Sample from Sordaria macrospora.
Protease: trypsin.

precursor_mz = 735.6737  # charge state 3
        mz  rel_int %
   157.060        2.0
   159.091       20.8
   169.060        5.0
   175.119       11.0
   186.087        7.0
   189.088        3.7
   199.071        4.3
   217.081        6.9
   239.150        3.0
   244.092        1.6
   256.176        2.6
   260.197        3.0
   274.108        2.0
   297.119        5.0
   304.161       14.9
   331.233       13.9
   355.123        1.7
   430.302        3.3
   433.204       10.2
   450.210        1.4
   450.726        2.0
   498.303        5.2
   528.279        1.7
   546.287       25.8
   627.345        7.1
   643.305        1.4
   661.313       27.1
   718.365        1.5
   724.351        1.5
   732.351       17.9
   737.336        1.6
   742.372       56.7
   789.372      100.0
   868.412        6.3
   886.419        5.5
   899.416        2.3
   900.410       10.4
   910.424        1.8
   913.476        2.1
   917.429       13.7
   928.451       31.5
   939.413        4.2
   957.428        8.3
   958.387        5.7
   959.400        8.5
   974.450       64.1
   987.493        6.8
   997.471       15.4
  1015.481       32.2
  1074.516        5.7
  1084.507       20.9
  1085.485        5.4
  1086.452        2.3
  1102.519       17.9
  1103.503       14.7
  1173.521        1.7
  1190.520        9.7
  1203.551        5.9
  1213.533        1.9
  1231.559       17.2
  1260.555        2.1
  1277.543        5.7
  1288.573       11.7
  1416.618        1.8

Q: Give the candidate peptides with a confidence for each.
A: VRIEEDWSSEGQGADLEER
Assignment confidence: 98%

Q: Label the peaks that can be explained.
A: immonium W at 159.091; y(1) at 175.119; internal GQ at 186.087; internal SE-28 at 189.088; internal SE-18 at 199.071; internal SE at 217.081; b(2)-17 at 239.150; internal GAD at 244.092; b(2) at 256.176; y(2) at 304.161; y(3) at 433.204; y(8)-18^2+ at 450.210; b(4) at 498.303; y(4)-18 at 528.279; y(4) at 546.287; b(5) at 627.345; y(5)-18 at 643.305; y(5) at 661.313; y(6) at 732.351; b(13)^2+ at 737.336; b(6) at 742.372; y(7) at 789.372; y(8)-18 at 899.416; y(8)-17 at 900.410; y(8) at 917.429; b(7) at 928.451; y(9)-17 at 957.428; y(9) at 974.450; a(8) at 987.493; b(8)-18 at 997.471; b(8) at 1015.481; a(9) at 1074.516; b(9)-18 at 1084.507; b(9)-17 at 1085.485; b(9) at 1102.519; y(10) at 1103.503; y(11) at 1190.520; b(10) at 1231.559; b(11) at 1288.573

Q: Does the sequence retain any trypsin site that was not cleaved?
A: 1 (after R2).

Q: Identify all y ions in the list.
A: y1, y2, y3, y4, y5, y6, y7, y8, y9, y10 and y11.